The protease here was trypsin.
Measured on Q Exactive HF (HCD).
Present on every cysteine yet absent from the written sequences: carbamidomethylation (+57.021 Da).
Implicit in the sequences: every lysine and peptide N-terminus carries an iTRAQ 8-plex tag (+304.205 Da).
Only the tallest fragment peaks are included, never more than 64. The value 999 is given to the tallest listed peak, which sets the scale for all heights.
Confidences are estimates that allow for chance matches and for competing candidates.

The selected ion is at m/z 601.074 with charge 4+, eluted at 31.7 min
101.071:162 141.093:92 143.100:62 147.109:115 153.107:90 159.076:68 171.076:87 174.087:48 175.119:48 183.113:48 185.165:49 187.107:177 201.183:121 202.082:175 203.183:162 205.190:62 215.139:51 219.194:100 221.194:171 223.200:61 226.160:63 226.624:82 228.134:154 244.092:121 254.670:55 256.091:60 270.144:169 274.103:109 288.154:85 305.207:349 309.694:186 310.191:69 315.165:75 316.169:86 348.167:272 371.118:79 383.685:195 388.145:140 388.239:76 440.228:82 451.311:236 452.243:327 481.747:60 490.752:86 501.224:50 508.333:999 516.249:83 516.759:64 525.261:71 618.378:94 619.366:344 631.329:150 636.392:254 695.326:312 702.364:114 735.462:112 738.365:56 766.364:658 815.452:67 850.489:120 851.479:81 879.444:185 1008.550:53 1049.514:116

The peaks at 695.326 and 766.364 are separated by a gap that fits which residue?
Spacing 71.038 -> alanine (A), residue mass 71.037.

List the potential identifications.
M[+15.9949]QDAITSVINSADVQGK (99%)

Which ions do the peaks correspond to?
y2 = 508.333, b4 = 766.364, cleaved tag = 305.207, y3-NH3 = 619.366, b1 = 452.243, b3 = 695.326, y3 = 636.392, y1 = 451.311, b5 = 879.444, internal-SV = 187.107, internal-NS = 202.082, internal-TSV-H2O = 270.144, immonium Q = 101.071, internal-IN = 228.134, b3-CH4SO = 631.329, internal-NSAD = 388.145, y5 = 850.489, b7-H2O = 1049.514, b4-CH4SO = 702.364, y4 = 735.462, internal-SAD = 274.103, y3-H2O = 618.378, internal-TSV = 288.154, internal-INS = 315.165, y3-NH3^2 = 310.191, internal-SA = 159.076, b5-CH4SO = 815.452, y1^2 = 226.160, internal-SAD-H2O = 256.091, a4 = 738.365, y2^2 = 254.670, y7 = 1008.550, internal-NS-CO = 174.087